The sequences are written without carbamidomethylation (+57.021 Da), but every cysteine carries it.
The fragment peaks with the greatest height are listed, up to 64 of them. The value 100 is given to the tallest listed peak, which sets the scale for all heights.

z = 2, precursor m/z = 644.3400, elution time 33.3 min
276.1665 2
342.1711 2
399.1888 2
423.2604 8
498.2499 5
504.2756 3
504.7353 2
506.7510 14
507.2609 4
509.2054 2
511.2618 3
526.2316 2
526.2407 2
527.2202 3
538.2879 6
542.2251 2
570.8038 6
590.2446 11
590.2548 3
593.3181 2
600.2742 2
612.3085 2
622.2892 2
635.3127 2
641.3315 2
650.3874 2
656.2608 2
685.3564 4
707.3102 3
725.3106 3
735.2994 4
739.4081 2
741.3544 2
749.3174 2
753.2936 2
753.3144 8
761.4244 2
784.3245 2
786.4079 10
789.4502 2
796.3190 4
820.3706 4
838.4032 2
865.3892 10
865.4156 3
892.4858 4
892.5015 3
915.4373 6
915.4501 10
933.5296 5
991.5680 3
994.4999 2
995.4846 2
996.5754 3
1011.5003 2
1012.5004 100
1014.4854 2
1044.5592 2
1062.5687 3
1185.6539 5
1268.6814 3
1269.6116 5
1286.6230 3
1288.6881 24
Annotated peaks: 423.2604: y3+; 538.2879: y4+; 685.3564: y5+; 786.4079: y6+; 915.4501: y7+; 1012.5004: y8+; 506.7510: y8++; 570.8038: y9++; 276.1665: b2+; 865.4156: b7+; 994.4999: y8-H2O+; 995.4846: y8-NH3+; 590.2446: int(PETFN(+0.98)); 753.3144: int(PETFN(+0.98)Y)
Top candidate: FKPETFN(+0.98)YIK
Match confidence: high
Mods: deamidation on N7 | Chemical formula: C63H90N12O17 | Theoretical neutral mass: 1286.6547 Da | Error: +8.3 ppm | Cleavages seen: 7 of 9 | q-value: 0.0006 | Neutral mass: 1286.665 Da | Residues whose order the peaks leave open: Y8-K10

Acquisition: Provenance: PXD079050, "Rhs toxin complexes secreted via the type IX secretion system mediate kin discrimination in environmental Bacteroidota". Sample species: Chryseobacterium nematophagum. Recorded for this sample: material: culture supernatant (secreted proteins); genotype: wild type; time: overnight culture; extract: TCA precipitation. Proteolytic enzyme: trypsin. Mass spectrometer used: timsTOF HT.